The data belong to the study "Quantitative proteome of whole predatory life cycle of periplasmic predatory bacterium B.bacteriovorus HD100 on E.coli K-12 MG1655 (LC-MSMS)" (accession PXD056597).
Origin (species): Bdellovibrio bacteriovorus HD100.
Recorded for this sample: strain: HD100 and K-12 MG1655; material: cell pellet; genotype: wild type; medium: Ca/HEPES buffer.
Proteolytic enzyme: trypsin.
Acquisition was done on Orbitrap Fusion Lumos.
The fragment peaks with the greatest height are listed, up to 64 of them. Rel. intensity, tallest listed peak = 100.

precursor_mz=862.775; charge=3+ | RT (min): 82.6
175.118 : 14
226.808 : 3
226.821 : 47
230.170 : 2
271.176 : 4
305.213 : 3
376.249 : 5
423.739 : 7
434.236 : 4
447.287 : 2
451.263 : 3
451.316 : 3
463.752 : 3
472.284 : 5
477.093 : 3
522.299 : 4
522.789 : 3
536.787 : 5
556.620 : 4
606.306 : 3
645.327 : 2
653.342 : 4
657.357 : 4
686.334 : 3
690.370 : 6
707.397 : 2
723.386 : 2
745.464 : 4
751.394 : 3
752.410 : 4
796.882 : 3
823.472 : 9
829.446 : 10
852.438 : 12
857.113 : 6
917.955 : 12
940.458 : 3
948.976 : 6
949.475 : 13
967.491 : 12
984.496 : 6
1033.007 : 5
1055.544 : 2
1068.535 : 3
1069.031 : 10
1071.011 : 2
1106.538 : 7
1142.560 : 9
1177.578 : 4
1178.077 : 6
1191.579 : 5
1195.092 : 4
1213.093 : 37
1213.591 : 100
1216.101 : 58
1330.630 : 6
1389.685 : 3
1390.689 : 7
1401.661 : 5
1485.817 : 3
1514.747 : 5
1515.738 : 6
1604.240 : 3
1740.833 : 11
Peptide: (+304.21)-AANERPELAGMGTTMVMAYIR
Certainty: very strong
Monoisotopic mass: 2585.3089 Da
Intensity explained: 36%
Cleavages seen: 17 of 20
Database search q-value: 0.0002
Protein's organism: Bdellovibrio bacteriovorus
Order taken from the database: N3-E4, P6-E7, Y19-I20
Peak identities: 175.12 y1; 271.18 y2-NH3; 305.21 whole tag; 376.25 b1; 423.74 b5²⁺; 434.24 y3-NH3; 447.29 b2; 451.26 y3; 463.75 b6-NH3²⁺; 522.30 y4; 536.79 b7²⁺; 653.34 y5; 657.36 b10²⁺; 690.37 b4; 751.39 b12²⁺; 752.41 y6; 829.45 b5-NH3; 852.44 b14²⁺; 917.96 b15²⁺; 940.46 y17-NH3²⁺; 948.98 y17²⁺; 949.48 y17²⁺ 13C; 967.49 b16²⁺; 984.50 y8; 1033.01 b17²⁺; 1055.54 b7-NH3; 1068.54 b18²⁺; 1142.56 y10; 1330.63 y12; 1401.66 y13; 1514.75 y14; 1515.74 y14 13C; 1740.83 y16